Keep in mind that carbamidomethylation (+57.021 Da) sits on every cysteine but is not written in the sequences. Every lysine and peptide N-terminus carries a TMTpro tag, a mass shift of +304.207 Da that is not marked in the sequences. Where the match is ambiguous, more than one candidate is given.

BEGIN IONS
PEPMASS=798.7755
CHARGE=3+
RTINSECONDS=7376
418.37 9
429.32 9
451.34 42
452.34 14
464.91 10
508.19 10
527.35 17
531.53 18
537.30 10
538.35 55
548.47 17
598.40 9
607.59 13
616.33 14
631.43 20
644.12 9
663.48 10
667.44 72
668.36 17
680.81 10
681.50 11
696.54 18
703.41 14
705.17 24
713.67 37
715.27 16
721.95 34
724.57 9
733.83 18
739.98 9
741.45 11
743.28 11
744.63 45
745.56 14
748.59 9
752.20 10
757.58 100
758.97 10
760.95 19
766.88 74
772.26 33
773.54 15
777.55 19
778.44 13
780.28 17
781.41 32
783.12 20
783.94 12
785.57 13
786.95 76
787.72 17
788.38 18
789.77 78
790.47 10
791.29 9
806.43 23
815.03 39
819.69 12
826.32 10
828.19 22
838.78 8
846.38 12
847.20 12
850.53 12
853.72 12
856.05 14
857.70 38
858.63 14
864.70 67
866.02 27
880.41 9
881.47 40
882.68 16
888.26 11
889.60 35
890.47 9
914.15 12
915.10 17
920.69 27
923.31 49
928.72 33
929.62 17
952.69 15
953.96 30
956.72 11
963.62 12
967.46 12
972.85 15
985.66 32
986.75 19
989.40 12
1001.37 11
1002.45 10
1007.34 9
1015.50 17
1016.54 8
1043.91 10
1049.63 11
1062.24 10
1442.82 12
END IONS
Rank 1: AAALLLQNDNNADVESK
Certainty: 99%
Other contenders: n/a
Modifications: only the fixed ones | Elemental formula: C90[13C]14H174N24[15N]4O35 | Theoretical neutral mass: 2393.3047 Da | Source protein: Ankyrin-3 (ANK3, Q12955) | Organism: Homo sapiens | Order not shown by the fragments: A1-L4, N8-N11
Explained peaks: 451.34 [y1] | 538.35 [y2] | 667.44 [y3] | 881.47 [y5] | 952.69 [y6] | 631.43 [b4] | 744.63 [b5] | 857.70 [b6] | 985.66 [b7] | 1442.82 [b11] | 721.95 [b11++] | 757.58 [b12++] | 815.03 [b13++] | 864.70 [b14++] | 429.32 [b2-H2O or b6++] | 452.34 [y1 13C] | 668.36 [y3 13C] | 745.56 [b5 13C] | 858.63 [b6 13C] | 986.75 [b7 13C]

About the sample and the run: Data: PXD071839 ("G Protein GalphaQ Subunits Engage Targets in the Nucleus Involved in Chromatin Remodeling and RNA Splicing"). Sample: Homo sapiens. Conditions of this sample: strain: HEK293A; material: cells; extract: streptavidin pulldown of biotinylated proteins; multiplexed conditions: Galphaq(Q209L)-TurboID, Galphaq(wild type)-TurboID, TurboID-CaaX control. The digestion used trypsin. Fragmentation: CID; instrument: Orbitrap Fusion. Fragment masses are of low resolution, good to about 0.5 m/z.